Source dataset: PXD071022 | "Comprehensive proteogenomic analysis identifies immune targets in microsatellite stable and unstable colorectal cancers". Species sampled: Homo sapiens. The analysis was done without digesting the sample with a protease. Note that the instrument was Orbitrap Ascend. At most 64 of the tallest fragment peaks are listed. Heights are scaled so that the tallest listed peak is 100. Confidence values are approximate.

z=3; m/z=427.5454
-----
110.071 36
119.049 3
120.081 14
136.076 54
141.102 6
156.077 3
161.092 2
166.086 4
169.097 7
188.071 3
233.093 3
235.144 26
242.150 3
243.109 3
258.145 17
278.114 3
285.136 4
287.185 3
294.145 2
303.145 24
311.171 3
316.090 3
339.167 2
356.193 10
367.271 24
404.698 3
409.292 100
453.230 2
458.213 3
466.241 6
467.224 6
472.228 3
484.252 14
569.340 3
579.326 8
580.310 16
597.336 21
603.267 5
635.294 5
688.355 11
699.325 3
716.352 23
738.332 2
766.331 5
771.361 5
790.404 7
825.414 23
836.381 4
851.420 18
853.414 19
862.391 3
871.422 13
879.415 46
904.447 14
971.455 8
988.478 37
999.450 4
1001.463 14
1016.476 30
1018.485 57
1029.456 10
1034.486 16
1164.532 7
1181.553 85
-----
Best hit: VYNNSRMLHF 0.99
Modifications: none
Formula: C57H85N17O15S
Precursor error: +0.9 ppm
Explained intensity: 40%
From protein: Ataxin-2-like protein (ATXN2L, Q8WWM7)
Residues: 117-126
Taxon: Homo sapiens
What each peak is: immonium H at 110.07 | immonium F at 120.08 | immonium Y at 136.08 | y1 at 166.09 | a2 at 235.14 | y2-18 at 285.14 | y2 at 303.15 | int(NNSR) at 472.23 | b6-18 at 716.35 | y6 at 790.40 | y7 at 904.45 | y8-17 at 1001.46 | y8 at 1018.49 | y9-17 at 1164.53 | y9 at 1181.55